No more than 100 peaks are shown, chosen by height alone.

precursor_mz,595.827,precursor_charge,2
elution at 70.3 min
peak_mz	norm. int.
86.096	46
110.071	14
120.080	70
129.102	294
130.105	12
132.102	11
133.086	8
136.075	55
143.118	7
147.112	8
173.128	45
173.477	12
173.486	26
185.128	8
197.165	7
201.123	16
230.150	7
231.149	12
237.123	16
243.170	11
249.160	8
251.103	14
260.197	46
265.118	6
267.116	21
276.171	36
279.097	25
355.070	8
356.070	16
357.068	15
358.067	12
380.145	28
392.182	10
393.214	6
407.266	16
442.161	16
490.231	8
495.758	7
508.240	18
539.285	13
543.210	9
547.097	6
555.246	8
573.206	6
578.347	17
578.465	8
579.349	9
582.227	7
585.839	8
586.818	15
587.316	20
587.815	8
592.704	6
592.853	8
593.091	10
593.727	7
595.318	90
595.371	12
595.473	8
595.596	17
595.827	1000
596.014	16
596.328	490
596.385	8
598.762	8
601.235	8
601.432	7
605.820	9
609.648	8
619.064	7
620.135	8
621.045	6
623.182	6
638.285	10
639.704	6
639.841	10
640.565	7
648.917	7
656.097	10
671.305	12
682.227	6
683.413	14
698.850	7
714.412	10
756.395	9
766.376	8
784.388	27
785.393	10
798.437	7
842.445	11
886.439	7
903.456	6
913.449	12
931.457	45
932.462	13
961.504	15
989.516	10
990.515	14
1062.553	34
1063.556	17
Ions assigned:
  132.102 y1
  260.197 y2
  407.266 y3
  683.413 y5
  798.437 y6
  961.504 y7
  1062.553 y8
  230.150 b2
  393.214 b3
  508.240 b4
  671.305 b5
  784.388 b6
  931.457 b7
  243.170 y2-NH3
  490.231 b4-H2O
  766.376 b6-H2O
  913.449 b7-H2O
  756.395 a6
  903.456 a7
  586.818 p-H2O 2+
  587.316 p-NH3 2+
  595.827 p 2+
  380.145 internal TYD
  392.182 internal DYL
  442.161 internal YDY
  543.210 internal TYDY
  555.246 internal YDYL
  86.096 immonium L/I
  120.080 immonium F
  136.075 immonium Y
  587.815 p-NH3 2+ iso1
  596.328 p 2+ iso1
  785.393 b6 iso1
  932.462 b7 iso1
  1063.556 y8 iso1
Likeliest peptide: KTYDYLFKL
Confidence in the match: firm, 99%
Monoisotopic mass: 1189.6383 Da | Backbone bonds with an ion: 8 of 8 | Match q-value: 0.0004 | Neutral mass: 1189.639 Da | Residues the ladder does not order: none

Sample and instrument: Sample source (organism): Homo sapiens. The sample: run type: fraction series; strain: SK-N-MC expressing HLA-A*02:01; material: cells; health: Ewing sarcoma; treatment: interferon gamma; dose: 100 IU/mL; time: 24 h; extract: HLA class I peptides (bb7.2 immunoprecipitation); fraction: 10. No digest: the peptides were measured without adding a protease. The peptide ions were fragmented by HCD; the mass spectrometer was Orbitrap Fusion.